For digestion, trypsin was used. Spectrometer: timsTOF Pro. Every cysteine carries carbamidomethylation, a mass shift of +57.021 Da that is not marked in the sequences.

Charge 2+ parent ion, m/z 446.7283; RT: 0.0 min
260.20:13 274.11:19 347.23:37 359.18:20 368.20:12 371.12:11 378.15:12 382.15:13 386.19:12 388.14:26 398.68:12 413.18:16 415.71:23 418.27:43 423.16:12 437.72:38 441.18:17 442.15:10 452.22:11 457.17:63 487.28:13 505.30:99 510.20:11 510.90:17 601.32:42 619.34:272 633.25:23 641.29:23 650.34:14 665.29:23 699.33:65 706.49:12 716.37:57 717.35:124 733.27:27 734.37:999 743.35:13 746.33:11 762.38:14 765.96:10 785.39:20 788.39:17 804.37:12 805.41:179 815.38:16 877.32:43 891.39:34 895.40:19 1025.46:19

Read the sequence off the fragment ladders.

The precursor m/z of 446.7283 at charge 2+ translates to a neutral mass of 891.442 Da.

With water plus a proton (19.018) as the starting point, the y ladder from the C-terminus reads:
y(n) 347.23: +328.21 = a gap of unknown composition
y(n) 418.27: +71.04 = A
y(n) 505.30: +87.03 = S
y(n) 619.34: +114.04 = N
y(n) 734.37: +115.03 = D
y(n) 805.41: +71.04 = A
What is left from the last y ion to MH+: 87.04 = S

b series, N-terminal end first, starting from the mass of a proton (1.007):
b(n) 274.11: +273.10 = a gap that may be C(+57.02) + L/I, or S + W (this step gives no order)
b(n) 388.14: +114.03 = N
b(n) 633.25: +245.11 = a gap of unknown composition
b(n) 746.33: +113.08 = L/I
Subtract the last b ion from the whole peptide (MH+, less water): 128.11 = K

Between the cleavages of b 633.25 and y 347.23, by the precursor mass: 87.02 = S

SADNSASIK matches; calculated mass 891.430 Da. The ladders do not distinguish L from I.

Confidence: 0.90
Fragment annotation: b3 274.11, y3 347.23, b4-NH3 371.12, b4 388.14, y4 418.27, parent-H2O++ 437.72, b5-H2O 457.17, y5-H2O 487.28, y5 505.30, y6-H2O 601.32, y6 619.34, b7 633.25, y7-H2O 716.37, y7-NH3 717.35, y7 734.37, b8 746.33, y8-NH3 788.39, y8 805.41